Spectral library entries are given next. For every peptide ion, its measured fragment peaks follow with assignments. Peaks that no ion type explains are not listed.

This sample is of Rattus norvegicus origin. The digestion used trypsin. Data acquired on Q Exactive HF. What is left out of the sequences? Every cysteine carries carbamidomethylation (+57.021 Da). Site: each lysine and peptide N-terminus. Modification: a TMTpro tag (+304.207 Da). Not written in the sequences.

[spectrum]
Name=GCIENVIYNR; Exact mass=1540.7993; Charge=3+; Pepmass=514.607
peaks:
136.076[0.18] = imm(Y)
175.119[0.30] = y1
272.135[0.09] = y2-NH3
278.113[0.06] = internal YN
305.214[0.09] = whole tag
362.236[0.20] = b1
435.197[0.09] = y3-NH3
452.225[0.61] = y3
494.271[0.19] = a2
522.266[1.00] = b2
565.308[0.93] = y4
607.355[0.23] = a3
635.349[0.46] = b3
664.377[0.27] = y5
764.392[0.39] = b4
778.420[0.44] = y6
850.440[0.07] = a5
878.433[0.29] = b5
907.459[0.08] = y7
Probability: 99%